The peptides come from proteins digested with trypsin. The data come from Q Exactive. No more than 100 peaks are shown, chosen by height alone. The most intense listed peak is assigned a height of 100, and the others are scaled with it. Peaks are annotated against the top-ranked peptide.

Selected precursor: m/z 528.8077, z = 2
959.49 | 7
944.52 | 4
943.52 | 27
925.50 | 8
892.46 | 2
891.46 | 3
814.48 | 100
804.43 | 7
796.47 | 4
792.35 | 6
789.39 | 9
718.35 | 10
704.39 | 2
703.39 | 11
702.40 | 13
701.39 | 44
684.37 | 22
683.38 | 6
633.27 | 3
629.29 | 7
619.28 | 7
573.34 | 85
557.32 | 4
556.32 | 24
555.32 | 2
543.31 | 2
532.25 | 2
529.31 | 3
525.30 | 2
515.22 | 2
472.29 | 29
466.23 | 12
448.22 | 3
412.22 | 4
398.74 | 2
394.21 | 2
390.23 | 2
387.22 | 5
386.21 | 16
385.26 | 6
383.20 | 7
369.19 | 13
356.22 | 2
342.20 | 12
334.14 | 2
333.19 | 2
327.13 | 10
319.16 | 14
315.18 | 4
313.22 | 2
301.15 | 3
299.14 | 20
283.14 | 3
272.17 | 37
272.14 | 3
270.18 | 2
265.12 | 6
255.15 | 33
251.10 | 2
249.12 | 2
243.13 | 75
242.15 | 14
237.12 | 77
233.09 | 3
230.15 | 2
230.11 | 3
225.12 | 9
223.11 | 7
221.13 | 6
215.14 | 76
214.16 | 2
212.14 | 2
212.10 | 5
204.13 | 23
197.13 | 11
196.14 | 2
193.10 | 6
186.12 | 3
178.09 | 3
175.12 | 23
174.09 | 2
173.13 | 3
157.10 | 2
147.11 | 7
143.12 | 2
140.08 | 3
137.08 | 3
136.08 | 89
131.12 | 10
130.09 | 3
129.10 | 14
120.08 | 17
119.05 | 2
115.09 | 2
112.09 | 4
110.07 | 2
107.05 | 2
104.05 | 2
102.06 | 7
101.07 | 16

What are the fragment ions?
y7 814.48
y5 573.34
a2 215.14
b2 243.13
y6 701.39
y2 272.17
y2-NH3 255.15
y4 472.29
y8 943.52
y1 175.12
y6-NH3 684.37
Imm-Q 101.07
internal LQ 242.15
y6-H2O^2 342.20
b2-H2O 225.12
Imm-E 102.06
y3 385.26
y6-H2O 683.38
internal QT-H2O 212.10
Imm-R-NH3 112.09
y7-H2O 796.47
internal QT 230.11
b3 356.22
internal LQ-CO 214.16
y5-H2O 555.32
y7-H2O^2 398.74

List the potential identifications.
  IELQTSIPR (99%)
Probable co-eluting peptide: YSTFGIPNR/2 at m/z 527.77, with b2 251.10, y3 386.21, y5 556.32, y6 703.39, y7 804.43